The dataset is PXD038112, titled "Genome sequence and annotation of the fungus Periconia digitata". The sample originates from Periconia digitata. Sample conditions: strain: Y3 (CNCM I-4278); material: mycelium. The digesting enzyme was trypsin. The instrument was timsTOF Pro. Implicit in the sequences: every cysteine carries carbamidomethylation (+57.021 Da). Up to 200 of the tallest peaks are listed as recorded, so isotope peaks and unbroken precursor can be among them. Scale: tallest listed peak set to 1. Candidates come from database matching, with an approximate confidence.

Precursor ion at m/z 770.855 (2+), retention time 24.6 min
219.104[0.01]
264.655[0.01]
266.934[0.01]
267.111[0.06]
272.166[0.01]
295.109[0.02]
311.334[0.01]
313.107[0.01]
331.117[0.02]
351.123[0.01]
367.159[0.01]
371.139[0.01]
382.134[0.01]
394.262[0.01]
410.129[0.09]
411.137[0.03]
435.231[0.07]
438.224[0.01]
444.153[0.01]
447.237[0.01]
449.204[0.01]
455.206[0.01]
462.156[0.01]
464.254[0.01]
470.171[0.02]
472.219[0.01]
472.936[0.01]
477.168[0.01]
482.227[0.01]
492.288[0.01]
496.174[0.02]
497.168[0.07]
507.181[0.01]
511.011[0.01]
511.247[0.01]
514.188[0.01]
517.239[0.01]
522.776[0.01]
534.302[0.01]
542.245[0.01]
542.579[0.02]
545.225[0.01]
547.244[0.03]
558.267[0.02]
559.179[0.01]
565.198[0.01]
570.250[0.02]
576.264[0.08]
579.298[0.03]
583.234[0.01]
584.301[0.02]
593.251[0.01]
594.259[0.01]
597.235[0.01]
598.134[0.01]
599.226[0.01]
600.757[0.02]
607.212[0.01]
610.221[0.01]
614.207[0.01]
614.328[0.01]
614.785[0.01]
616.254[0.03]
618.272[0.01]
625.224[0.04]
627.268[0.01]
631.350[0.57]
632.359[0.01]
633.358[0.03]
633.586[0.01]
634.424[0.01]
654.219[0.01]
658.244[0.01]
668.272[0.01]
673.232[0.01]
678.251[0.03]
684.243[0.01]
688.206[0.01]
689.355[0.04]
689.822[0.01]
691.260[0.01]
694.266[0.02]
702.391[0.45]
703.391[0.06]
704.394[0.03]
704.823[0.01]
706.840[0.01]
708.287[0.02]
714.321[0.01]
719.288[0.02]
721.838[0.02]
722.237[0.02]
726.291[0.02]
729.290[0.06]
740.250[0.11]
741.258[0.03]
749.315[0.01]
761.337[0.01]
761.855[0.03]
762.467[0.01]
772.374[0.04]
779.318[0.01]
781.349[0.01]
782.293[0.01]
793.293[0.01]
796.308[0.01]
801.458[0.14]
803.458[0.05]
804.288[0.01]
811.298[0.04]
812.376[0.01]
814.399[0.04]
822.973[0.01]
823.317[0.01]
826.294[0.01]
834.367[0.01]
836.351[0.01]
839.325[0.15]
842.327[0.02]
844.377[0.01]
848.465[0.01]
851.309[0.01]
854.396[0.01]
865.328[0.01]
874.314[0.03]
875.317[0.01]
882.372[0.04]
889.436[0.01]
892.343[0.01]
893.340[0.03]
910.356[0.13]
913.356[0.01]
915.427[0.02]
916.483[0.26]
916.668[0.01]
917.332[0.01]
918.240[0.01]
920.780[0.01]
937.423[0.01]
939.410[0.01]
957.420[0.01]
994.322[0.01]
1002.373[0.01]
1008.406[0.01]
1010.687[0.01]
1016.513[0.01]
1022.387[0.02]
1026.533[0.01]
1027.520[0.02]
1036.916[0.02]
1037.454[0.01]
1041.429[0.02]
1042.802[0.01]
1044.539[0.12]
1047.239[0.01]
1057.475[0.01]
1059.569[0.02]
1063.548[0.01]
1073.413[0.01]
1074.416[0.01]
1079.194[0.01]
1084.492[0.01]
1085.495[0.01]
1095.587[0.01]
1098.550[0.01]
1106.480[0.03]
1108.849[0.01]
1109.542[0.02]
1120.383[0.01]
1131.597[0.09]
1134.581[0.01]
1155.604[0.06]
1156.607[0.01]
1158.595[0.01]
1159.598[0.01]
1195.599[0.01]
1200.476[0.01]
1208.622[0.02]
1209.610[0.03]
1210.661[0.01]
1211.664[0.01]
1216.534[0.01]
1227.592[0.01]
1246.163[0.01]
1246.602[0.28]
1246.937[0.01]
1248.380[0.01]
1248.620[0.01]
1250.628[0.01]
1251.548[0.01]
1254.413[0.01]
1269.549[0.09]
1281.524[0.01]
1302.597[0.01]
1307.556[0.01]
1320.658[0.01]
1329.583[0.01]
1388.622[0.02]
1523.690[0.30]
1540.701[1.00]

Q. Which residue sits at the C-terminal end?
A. Arginine [R].

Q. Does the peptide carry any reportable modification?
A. No, none to report.

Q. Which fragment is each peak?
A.
| m/z | ion |
|---|---|
| 1540.701 | prec |
| 631.350 | y5 |
| 702.391 | y6 |
| 1246.602 | y11 |
| 916.483 | y8 |
| 839.325 | b7 |
| 801.458 | y7 |
| 910.356 | b8 |
| 1044.539 | y9 |
| 740.250 | b6 |
| 1269.549 | b11 |
| 410.129 | b3 |
| 435.231 | y3 |
| 497.168 | b4 |
| 267.111 | a2 |
| 703.391 | y6 M+1 |
| 625.224 | b5 |
| 1106.480 | b10 |
| 893.340 | b8-NH3 |
| 741.258 | b6 M+1 |
| 761.855 | prec-H2O++ |
| 704.394 | y6 M+2 |
| 722.237 | b6-H2O |
| 295.109 | b2 |
| 1027.520 | y9-NH3 |
| 632.359 | y5 M+1 |
| 522.776 | y9++ |
| 272.166 | y2 |
| 892.343 | b8-H2O |
| 534.302 | y4 |
| 607.212 | b5-H2O |
| 597.235 | a5 |
| 382.134 | a3 |
| 1251.548 | b11-H2O |
| 1026.533 | y9-H2O |
| 614.328 | y5-NH3 |

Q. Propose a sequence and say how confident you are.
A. YMDSQDVAPVYPR - almost certain

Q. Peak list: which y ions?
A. y2, y3, y4, y5, y6, y7, y8, y9 and y11.